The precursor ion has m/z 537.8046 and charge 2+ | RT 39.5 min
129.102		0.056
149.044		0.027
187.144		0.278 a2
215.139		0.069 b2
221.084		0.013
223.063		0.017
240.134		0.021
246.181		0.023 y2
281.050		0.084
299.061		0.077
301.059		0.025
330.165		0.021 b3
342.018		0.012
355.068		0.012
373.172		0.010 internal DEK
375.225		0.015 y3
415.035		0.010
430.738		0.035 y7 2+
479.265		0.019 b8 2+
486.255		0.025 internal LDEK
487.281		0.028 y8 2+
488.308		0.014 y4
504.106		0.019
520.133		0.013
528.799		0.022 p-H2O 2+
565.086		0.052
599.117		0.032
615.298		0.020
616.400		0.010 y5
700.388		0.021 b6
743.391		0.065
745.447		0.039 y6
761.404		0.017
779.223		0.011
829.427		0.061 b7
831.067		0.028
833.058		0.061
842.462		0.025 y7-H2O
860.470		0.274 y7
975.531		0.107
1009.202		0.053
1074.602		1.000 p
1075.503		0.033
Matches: {"TLDEKIEKV": 0.99}
Chemical formula: C47H83N11O17; Theoretical neutral mass: 1073.5968 Da; Explained intensity: 70%; Bond coverage: 8 of 8; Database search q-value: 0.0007; Source protein: Probable ATP-dependent RNA helicase DDX27 (DDX27, Q96GQ7); Protein's organism: Homo sapiens; Observed mass: 1073.595 Da

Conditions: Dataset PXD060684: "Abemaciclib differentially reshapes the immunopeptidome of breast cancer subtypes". The analysed material came from Homo sapiens. Sample details: strain: CAMA-1; material: cell line; health: breast adenocarcinoma (HR+); treatment: vehicle (DMSO). Proteolytic digestion was not part of the sample preparation. Instrument = LTQ FT.